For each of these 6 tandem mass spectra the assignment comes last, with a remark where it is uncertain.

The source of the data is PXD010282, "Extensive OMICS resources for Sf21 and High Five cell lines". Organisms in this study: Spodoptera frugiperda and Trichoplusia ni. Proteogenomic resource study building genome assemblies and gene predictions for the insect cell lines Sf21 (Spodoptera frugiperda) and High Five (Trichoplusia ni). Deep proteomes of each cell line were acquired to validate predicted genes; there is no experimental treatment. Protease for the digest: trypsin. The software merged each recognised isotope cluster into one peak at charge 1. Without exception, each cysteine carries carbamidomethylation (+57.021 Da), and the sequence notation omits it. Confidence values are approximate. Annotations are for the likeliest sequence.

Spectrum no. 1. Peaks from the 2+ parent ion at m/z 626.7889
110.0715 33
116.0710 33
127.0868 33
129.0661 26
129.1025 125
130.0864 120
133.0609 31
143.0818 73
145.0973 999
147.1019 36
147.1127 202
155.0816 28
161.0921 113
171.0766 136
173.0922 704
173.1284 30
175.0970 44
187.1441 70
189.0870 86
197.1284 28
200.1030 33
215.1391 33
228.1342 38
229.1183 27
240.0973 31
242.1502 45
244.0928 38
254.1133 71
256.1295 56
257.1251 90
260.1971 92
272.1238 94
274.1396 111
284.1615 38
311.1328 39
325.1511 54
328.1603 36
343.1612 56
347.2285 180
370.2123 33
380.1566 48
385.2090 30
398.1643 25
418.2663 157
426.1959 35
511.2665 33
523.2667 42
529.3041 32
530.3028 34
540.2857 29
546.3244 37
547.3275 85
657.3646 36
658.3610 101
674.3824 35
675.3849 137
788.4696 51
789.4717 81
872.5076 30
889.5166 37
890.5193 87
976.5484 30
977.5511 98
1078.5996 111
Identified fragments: nothing assigned
Likeliest peptide: unknown

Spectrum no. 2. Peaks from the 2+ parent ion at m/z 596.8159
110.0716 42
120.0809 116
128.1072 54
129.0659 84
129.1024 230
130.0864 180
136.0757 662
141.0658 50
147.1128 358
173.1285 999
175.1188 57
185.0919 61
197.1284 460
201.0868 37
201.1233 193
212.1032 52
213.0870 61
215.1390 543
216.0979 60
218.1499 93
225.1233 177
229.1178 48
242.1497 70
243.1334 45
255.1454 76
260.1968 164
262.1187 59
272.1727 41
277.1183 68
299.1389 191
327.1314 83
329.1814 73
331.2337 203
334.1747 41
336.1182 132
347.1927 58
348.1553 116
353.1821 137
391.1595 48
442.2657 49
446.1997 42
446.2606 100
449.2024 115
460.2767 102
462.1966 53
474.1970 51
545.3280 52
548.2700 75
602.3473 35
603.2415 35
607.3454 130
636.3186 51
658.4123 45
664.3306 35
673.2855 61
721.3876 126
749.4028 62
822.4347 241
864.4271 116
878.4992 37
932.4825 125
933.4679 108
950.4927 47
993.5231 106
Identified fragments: immonium F 120.0809; y1-H2O 129.1024; y1-NH3 130.0864; y1 147.1128; a2 215.1390; b2-H2O 225.1233; b2 243.1334; y2 260.1968; y3 331.2337; int. FEA 348.1553; b3-H2O 353.1821; int. NFE 391.1595; y4-H2O 442.2657; y4 460.2767; int. NFEA 462.1966; y5 607.3454; y6 721.3876; y7 822.4347; y8-H2O 932.4825; y8-NH3 933.4679; y8 950.4927
Likeliest peptide: ELQTNFEALK
Estimated confidence: 99%

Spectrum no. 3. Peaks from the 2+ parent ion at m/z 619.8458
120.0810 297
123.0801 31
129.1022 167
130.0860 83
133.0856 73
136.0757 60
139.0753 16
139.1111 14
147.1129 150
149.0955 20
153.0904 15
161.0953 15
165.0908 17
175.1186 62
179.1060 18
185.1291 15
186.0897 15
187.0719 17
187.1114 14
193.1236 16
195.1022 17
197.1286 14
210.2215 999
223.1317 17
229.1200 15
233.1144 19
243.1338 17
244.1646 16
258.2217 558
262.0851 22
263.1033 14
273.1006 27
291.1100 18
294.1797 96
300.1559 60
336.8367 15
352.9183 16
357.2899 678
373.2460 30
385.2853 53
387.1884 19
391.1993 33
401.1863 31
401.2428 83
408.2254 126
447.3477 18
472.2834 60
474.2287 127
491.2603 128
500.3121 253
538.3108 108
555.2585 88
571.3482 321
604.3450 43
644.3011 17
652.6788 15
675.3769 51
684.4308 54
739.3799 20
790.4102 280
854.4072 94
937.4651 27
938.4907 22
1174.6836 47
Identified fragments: nothing assigned
Likeliest peptide: no reliable match

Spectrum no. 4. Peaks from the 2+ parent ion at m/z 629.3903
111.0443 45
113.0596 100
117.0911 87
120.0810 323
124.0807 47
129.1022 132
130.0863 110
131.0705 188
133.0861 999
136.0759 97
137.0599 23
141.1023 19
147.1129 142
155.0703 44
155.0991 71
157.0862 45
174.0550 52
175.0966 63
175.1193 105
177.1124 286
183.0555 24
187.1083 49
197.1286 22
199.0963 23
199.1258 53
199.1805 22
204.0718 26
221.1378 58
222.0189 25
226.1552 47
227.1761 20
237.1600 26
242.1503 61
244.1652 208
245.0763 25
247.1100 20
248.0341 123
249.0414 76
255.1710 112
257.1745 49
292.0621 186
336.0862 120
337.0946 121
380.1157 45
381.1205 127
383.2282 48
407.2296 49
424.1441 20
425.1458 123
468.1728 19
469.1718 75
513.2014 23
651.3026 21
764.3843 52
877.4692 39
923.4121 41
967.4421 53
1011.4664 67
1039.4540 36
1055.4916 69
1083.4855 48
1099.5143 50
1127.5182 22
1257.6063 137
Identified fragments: nothing assigned
Likeliest peptide: unassigned

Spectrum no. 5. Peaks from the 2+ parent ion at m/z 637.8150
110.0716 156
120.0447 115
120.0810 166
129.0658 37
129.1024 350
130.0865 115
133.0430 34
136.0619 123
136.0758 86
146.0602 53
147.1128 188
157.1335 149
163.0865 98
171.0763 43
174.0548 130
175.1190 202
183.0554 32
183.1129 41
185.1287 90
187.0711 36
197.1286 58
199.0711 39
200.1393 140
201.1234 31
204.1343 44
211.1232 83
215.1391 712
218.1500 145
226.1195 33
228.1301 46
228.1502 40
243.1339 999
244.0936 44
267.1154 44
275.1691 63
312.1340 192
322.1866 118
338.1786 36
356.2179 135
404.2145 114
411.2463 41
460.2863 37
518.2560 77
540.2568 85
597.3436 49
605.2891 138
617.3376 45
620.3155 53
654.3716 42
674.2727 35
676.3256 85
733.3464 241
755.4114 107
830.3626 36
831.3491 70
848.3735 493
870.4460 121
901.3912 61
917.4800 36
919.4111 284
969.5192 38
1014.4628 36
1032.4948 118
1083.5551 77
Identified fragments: y1-H2O 129.1024; y1-NH3 130.0865; y1 147.1128; a2 215.1391; b2 243.1339; y4 518.2560; y9 1032.4948
Likeliest peptide: ELDKGVDQENK
Estimated confidence: 65%

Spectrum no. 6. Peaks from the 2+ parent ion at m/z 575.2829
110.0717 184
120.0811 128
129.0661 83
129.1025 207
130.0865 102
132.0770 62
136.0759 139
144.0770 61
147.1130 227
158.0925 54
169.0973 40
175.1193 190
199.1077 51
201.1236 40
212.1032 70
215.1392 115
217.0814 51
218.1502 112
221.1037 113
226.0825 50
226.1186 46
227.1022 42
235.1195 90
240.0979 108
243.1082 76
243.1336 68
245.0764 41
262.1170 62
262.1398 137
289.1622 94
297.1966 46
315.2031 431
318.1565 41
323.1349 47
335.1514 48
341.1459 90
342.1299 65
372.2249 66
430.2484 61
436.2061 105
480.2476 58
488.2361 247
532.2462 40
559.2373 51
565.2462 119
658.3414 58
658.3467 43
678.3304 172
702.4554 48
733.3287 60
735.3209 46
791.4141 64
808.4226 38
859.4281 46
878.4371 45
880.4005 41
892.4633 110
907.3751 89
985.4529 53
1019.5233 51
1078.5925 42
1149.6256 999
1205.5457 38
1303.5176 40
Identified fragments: y1-H2O 129.1025; y1-NH3 130.0865; y1 147.1130; b2-H2O 240.0979; y2 262.1398; b3-H2O 341.1459; b3-NH3 342.1299; y4 436.2061; y5 565.2462; y6 678.3304; y7 791.4141; y8 892.4633; b9-H2O 985.4529
Likeliest peptide: EQTLLESSDK
Estimated confidence: 98%